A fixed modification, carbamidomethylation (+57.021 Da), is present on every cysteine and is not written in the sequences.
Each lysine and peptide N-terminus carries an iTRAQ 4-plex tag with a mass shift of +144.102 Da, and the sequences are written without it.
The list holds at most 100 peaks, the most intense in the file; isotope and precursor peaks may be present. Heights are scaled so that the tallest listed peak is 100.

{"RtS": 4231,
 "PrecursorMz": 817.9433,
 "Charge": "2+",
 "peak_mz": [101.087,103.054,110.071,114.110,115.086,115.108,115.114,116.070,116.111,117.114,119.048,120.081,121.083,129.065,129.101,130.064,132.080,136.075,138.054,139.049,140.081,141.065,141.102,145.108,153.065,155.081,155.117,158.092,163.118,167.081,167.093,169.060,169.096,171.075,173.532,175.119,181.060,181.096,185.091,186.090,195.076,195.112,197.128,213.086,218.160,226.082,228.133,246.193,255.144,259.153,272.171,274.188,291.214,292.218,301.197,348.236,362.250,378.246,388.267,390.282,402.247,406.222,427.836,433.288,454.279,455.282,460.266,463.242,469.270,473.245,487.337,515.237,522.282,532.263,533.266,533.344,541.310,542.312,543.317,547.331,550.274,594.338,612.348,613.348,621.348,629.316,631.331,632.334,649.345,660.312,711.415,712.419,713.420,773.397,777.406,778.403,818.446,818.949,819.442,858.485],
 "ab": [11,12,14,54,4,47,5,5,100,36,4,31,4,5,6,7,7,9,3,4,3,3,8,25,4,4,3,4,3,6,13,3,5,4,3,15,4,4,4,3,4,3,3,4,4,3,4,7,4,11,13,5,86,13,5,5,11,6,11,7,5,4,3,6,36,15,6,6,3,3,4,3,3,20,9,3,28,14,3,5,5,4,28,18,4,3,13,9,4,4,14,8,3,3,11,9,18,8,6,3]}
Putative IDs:
#1 NFGSVQFVASYK, very high, 99%
Modified residues: only the fixed ones | Formula: C71[13C]6H115N17[15N]2O20 | Calculated mass: 1633.8708 Da | Precursor error: +0.8 ppm | Matched intensity: 67% | Protein's organism: Homo sapiens | Order not fixed by the main ion series: none
Ions assigned: 116.111: reporter; 291.214: y1; 114.110: reporter; 115.108: reporter; 454.279: y2; 117.114: reporter; 120.081: imm. F; 541.310: y3; 612.348: y4; 145.108: intact tag; 532.263: b4-H2O; 613.348: y4 iso1; 455.282: y2 iso1; 542.312: y3 iso1; 711.415: y5; 631.331: b5-H2O; 292.218: y1 iso1; 777.406: b6; 259.153: b1; 533.266: b4-H2O iso1; 632.334: b5-H2O iso1; 778.403: b6 iso1; 136.075: imm. Y; 712.419: y5 iso1; 463.242: b3; 550.274: b4; 274.188: y1-NH3; 115.114: reporter; 649.345: b5; 228.133: internal VQ; 621.348: a5; 406.222: b2; 121.083: imm. F iso1; 594.338: y4-H2O; 858.485: y6; 543.317: y3 iso2; 522.282: a4; 713.420: y5 iso2

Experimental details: The sample material stems from Homo sapiens. The sample: material: brain vessel tissue; groups in itraq mix: control and three intracranial aneurysm subgroups (pooled). Digestion: trypsin. Setup: LTQ Orbitrap, HCD.